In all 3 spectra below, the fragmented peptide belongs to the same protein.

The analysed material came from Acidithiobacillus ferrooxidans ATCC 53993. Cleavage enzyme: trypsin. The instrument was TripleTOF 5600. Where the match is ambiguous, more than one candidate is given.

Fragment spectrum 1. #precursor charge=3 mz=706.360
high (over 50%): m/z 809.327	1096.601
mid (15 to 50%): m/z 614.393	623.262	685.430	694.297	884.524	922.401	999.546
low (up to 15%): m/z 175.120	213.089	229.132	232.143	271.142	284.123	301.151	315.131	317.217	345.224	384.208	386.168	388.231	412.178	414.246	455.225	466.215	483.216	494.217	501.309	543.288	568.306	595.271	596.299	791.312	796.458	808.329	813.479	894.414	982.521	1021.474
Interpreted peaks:
- y1, 175.120
- y4, 388.231
- y5, 501.309
- y6, 614.393
- y7, 685.430
- y8, 813.479
- y9, 884.524
- y10, 999.546
- y11, 1096.601
- b1, 232.143
- b2, 345.224
- b3, 494.217
- b4, 623.262
- b5, 694.297
- b6, 809.327
- b7, 922.401
- b8, 1021.474
- y2-NH3, 229.132
- y8-NH3, 796.458
- y10-NH3, 982.521
- b6-H2O, 791.312
- a3, 466.215
- a7, 894.414
- int PDA, 284.123
- int PDAQ, 412.178
- int PDAQA, 483.216
- int PDAQAI, 596.299
First choice: [+144.1021]-SLC[+45.9877]EADLVPDAQAIIAAAR
Assignment confidence: 0.99

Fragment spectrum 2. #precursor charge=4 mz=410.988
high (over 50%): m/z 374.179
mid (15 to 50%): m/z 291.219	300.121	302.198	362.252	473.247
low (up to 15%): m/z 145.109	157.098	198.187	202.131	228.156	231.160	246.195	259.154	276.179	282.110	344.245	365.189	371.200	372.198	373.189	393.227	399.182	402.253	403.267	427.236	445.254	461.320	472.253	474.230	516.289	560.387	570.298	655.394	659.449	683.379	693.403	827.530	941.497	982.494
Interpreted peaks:
- y1, 291.219
- y2, 362.252
- y3, 461.320
- y3²⁺, 231.160
- y4, 560.387
- y5, 659.449
- b1, 202.131
- b2, 259.154
- b3, 374.179
- b4, 473.247
- b5, 570.298
- b6, 683.379
- b9, 982.494
- a4, 445.254
- int PSD-H2O, 282.110
- int PSD, 300.121
- whole tag, 145.109
First choice: [+144.1021]-GGDVPLPSDVVVAK[+144.1021]
Assignment confidence: 0.99

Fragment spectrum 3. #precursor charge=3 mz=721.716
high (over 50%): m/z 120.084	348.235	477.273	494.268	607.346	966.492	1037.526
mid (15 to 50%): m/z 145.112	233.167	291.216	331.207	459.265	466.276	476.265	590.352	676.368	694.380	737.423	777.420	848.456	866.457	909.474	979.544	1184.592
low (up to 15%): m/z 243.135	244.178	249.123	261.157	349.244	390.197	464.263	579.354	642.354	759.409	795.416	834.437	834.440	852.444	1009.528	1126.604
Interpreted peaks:
- y1, 291.216
- y2, 348.235
- y3, 477.273
- y4, 590.352
- y5, 737.423
- y6, 866.457
- y7, 979.544
- y8, 1126.604
- b1, 244.178
- b2, 331.207
- b3, 494.268
- b4, 607.346
- b5, 694.380
- b6, 795.416
- b7, 852.444
- b8, 909.474
- b9, 966.492
- b10, 1037.526
- b11, 1184.592
- y3-H2O, 459.265
- y6-H2O, 848.456
- b3-H2O, 476.265
- b5-H2O, 676.368
- b6-H2O, 777.420
- b7-H2O, 834.440
- a3, 466.276
- a4, 579.354
- a10, 1009.528
- int FL, 261.157
- int FLE, 390.197
First choice: [+144.1021]-VSYISTGGGAFLEFLEGK[+144.1021]
Assignment confidence: 0.99

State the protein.
Phosphoglycerate kinase (pgk, B5ERJ0).

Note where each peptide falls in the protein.
SLCEADLVPDAQAIIAAAR (238-256), GGDVPLPSDVVVAK (259-272), VSYISTGGGAFLEFLEGK (367-384).

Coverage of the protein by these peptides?
Coverage: 51 of 401 residues, 13%.